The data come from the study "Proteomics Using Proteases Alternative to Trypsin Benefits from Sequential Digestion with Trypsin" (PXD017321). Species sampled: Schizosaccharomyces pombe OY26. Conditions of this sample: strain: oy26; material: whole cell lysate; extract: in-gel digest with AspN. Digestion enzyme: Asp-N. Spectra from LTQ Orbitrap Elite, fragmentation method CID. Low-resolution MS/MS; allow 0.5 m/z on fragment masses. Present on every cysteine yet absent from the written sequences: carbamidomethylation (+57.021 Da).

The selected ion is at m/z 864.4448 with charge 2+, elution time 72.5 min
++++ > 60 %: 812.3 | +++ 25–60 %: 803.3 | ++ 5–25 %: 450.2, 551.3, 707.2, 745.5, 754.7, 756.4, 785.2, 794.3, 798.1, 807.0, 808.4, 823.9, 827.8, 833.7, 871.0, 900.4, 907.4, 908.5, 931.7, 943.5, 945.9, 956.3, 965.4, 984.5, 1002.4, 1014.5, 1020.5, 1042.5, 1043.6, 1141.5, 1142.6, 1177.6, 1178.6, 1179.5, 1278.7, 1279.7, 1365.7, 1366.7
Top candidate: DTVGTLVTRAYTSKES
Reliability: 99%
Modified residues: none; Theoretical neutral mass: 1726.8737 Da; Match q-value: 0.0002; From protein: Hexokinase-2 (hxk2, P50521); Position in protein: 197-212; Taxon: Schizosaccharomyces pombe
Ion assignments:
  450.2 y4
  551.3 y5
  785.2 y7
  1042.5 y9
  1141.5 y10
  707.2 y13(2+)
  756.4 y14(2+)
  807.0 y15(2+)
  943.5 b9
  1014.5 b10
  1177.6 b11
  1278.7 b12
  1365.7 b13
  812.3 b15(2+)
  798.1 y15-H2O(2+)
  1043.6 y9 isotope
  1142.6 y10 isotope
  1178.6 b11 isotope
  1279.7 b12 isotope
  1366.7 b13 isotope